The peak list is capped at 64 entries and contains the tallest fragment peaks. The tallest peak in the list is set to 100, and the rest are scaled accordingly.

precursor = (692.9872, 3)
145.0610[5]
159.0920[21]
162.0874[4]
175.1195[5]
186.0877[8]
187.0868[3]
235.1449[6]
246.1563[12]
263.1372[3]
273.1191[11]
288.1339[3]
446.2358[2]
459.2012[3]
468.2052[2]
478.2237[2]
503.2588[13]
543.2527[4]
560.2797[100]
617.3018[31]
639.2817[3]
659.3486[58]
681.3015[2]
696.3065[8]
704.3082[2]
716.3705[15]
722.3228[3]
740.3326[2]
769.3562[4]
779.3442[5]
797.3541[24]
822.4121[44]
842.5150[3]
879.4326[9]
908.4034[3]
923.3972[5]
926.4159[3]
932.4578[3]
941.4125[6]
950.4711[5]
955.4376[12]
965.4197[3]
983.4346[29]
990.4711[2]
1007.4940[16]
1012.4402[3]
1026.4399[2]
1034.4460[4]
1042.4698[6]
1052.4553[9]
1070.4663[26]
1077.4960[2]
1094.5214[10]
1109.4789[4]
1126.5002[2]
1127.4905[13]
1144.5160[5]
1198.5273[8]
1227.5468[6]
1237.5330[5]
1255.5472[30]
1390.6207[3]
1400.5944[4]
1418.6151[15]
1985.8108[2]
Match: (+57.02)-M(+15.99)VTYAGADKESGQFSWAR
Confidence in the match: 25%
Annotation:
159.0920: W immonium
246.1563: y2
696.3065: b6
175.1195: y1
639.2817: b5

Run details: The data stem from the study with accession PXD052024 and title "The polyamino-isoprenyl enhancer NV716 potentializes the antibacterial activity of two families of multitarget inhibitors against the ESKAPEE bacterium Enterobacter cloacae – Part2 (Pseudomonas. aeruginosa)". Taxonomy: Pseudomonas aeruginosa BWHPSA046. Recorded for this sample: strain: PAO1; material: total cell lysate; extract: streptavidin enrichment of desthiobiotin-clicked proteins. Digestion was done with trypsin. Measured on Q Exactive Plus. Fragments with a clear isotope pattern were recalculated as singly charged ions.